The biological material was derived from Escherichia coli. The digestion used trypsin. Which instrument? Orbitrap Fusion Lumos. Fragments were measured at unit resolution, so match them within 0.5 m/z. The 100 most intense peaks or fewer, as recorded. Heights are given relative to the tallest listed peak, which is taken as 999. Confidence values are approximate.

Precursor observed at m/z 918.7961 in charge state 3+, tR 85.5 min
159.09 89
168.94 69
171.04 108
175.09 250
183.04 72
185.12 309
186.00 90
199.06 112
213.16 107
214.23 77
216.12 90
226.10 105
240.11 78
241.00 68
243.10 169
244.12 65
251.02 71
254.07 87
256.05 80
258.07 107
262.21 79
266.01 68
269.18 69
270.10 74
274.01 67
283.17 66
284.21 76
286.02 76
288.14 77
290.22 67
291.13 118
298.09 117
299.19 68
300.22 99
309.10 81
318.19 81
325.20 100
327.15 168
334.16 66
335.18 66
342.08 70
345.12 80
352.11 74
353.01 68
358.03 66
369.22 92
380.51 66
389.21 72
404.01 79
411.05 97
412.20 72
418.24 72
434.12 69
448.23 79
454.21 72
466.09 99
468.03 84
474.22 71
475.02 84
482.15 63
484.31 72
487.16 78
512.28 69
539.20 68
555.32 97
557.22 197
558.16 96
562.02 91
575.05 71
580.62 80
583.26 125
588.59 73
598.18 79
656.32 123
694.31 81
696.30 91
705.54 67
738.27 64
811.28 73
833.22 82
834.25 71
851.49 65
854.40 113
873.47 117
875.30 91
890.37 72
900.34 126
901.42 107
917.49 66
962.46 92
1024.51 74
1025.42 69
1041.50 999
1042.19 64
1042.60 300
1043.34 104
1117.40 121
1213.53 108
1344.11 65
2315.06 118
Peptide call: LVNQGESVAIC(+57.02)EQIGDPATSKGPVER [probable, 90%]
Modified residues: carbamidomethylation on C11; Stretches of unproven order: L1-V2, Q4-G5, E6-I14, G15-D16, P17-A18, T19-K21, G22-E25
Assignments:
  175.09 y1
  185.12 a2
  213.16 b2
  286.02 y2-H2O
  309.10 b3-H2O
  327.15 b3
  482.15 y4-H2O
  484.31 a5
  512.28 b5
  539.20 y5-H2O
  557.22 y5
  558.16 y5 iso1
  873.47 y8
  1024.51 y10-NH3
  1041.50 y10
  1213.53 y12